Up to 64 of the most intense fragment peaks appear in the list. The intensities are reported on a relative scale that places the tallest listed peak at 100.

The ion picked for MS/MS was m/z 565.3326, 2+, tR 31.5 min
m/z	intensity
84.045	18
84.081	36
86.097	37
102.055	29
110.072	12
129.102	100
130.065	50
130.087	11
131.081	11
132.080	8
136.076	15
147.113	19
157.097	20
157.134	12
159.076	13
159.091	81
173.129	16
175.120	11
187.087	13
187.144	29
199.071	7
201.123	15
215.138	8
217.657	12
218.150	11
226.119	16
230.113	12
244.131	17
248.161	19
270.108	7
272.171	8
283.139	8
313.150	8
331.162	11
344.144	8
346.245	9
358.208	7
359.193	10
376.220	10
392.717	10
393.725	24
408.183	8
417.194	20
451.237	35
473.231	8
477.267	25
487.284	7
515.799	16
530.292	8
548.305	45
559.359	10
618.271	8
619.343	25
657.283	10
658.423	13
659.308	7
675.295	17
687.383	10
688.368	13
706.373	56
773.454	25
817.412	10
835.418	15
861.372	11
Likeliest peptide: VGSLDVNVKAK (near certain, 99%)
Mods: none; Molecular formula: C49H88N14O16; Theoretical neutral mass: 1128.6503 Da; Backbone bonds with an ion: 9 of 10; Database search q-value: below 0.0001; Protein match: AHNAK nucleoprotein (Ahnak, E9Q616); Location: 255-265; Observed mass: 1128.651 Da
Annotated peaks:
| m/z | ion |
|---|---|
| 147.113 | y(1) |
| 218.150 | y(2) |
| 346.245 | y(3) |
| 559.359 | y(5) |
| 658.423 | y(6) |
| 773.454 | y(7) |
| 487.284 | y(9)^2 |
| 515.799 | y(10)^2 |
| 157.097 | b(2) |
| 244.131 | b(3) |
| 130.087 | y(1)-NH3 |
| 201.123 | y(2)-NH3 |
| 226.119 | b(3)-H2O |
| 129.102 | a(2) |
| 84.081 | Imm-K-NH3 |
| 86.097 | Imm-L/I |
Probable co-eluting peptide: SDKGTEGWESAATQTK, charge 3, m/z 565.93; its peaks: y(2) 248.161, b(3) 331.162, y(3) 376.220, y(4) 477.267, y(5) 548.305, b(6) 618.271, y(6) 619.343, b(7) 675.295, y(7) 706.373, y(8) 835.418, b(8) 861.372

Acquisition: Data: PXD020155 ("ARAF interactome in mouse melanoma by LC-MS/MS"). The specimen is from Mus musculus. Experimental condition: strain: NRAS-mutated mouse melanoma cells; material: cultured melanoma cells; medium: HAM F-12 with 10% fetal bovine serum; extract: anti-ARAF immunoprecipitation, on-bead tryptic digest. Digested with trypsin. MS instrument: Q Exactive HF-X | fragmentation: HCD.